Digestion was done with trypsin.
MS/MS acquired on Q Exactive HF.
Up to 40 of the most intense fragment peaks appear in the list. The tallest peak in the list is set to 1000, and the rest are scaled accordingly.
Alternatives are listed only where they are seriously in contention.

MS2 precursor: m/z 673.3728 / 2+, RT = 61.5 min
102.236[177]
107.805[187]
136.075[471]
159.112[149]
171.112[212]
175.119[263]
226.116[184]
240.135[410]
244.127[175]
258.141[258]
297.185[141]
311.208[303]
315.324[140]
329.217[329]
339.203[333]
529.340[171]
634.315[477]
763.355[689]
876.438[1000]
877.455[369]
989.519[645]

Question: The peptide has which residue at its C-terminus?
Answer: Arginine, written R.

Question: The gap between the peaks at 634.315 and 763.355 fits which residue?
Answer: The interval measures 129.040 and matches glutamate (E), residue mass 129.043.

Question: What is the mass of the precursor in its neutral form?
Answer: By the relation M = (m/z − 1.00728) × 2, M is 1344.731 Da.

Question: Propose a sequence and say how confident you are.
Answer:
- LGSVILESAEATR | 0.99

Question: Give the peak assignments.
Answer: 171.112 (b2), 175.119 (y1), 226.116 (GSV-H2O internal), 240.135 (b3-H2O), 244.127 (GSV internal), 258.141 (b3), 339.203 (b4-H2O), 634.315 (y6), 763.355 (y7), 876.438 (y8), 989.519 (y9)